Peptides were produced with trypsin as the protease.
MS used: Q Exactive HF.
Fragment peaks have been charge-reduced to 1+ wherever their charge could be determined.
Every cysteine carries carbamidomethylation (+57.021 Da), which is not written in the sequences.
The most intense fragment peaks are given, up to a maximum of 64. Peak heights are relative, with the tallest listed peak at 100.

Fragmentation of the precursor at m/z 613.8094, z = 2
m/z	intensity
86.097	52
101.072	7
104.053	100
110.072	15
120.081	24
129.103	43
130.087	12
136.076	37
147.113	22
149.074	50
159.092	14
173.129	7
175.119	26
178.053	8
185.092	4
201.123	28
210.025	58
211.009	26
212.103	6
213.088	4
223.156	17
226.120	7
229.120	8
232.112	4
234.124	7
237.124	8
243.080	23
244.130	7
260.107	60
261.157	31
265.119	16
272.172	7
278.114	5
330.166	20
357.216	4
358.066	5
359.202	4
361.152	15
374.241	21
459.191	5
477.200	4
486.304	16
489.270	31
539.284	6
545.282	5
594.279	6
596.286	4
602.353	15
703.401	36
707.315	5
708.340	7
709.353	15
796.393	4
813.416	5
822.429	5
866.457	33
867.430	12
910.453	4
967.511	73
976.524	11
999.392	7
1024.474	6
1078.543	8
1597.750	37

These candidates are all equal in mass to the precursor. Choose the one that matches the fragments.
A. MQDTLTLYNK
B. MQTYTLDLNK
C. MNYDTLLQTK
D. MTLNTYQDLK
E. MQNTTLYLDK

MQTYTLDLNK, labeled B.

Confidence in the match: very strong
Annotated peaks: 86.097 -> imm(L/I); 101.072 -> imm(Q); 104.053 -> imm(M); 129.103 -> y1-H2O; 130.087 -> y1-NH3; 136.076 -> imm(Y); 147.113 -> y1; 201.123 -> internal LD-CO; 229.120 -> internal LD; 232.112 -> a2; 237.124 -> internal TY-CO; 243.080 -> b2-NH3; 244.130 -> y2-NH3; 260.107 -> b2; 261.157 -> y2; 265.119 -> internal TY; 330.166 -> internal TLD; 357.216 -> y3-NH3; 361.152 -> b3; 374.241 -> y3; 489.270 -> y4; 539.284 -> y9-H2O^2; 602.353 -> y5; 703.401 -> y6; 866.457 -> y7; 967.511 -> y8; 1078.543 -> y9-NH3